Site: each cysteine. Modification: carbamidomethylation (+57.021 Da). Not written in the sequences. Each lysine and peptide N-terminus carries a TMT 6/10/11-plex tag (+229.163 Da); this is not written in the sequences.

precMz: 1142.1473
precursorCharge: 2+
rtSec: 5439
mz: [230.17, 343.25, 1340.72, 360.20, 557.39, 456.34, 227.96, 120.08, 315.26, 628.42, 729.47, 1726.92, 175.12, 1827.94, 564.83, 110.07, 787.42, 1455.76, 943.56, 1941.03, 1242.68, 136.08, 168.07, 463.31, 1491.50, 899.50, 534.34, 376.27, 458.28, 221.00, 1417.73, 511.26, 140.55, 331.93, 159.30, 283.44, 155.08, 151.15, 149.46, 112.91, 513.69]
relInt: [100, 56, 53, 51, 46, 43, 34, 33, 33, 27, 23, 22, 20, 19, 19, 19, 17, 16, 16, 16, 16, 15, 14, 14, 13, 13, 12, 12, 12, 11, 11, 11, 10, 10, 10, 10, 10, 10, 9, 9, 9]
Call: ILTATVDNANVLLQIDNAR - 0.99
Molecular formula: C96[13C]4H172N27[15N]O32
Mass error: +0.2 ppm
Share of listed intensity explained: 61%
Cleavages seen: 10 of 18
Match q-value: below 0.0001
Observed mass: 2282.280 Da
Assigned peaks: 175.12 -> y1, 230.17 -> tag ion, 315.26 -> a1, 343.25 -> b1, 360.20 -> y3, 456.34 -> b2, 557.39 -> b3, 628.42 -> b4, 729.47 -> b5, 943.56 -> b7, 1242.68 -> b10, 1340.72 -> y12, 1455.76 -> y13, 1726.92 -> y16, 1827.94 -> y17, 1941.03 -> y18

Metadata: Taxonomy: Drosophila melanogaster. Conditions of this sample: material: embryos; time: 18-24 h after egg laying; extract: anti-HA immunoprecipitation; mixed conditions: BRWD3-HA IP and Oregon-R control IP, 3 replicates each. Digested with trypsin. Note that the data were acquired on Orbitrap Fusion with HCD fragmentation.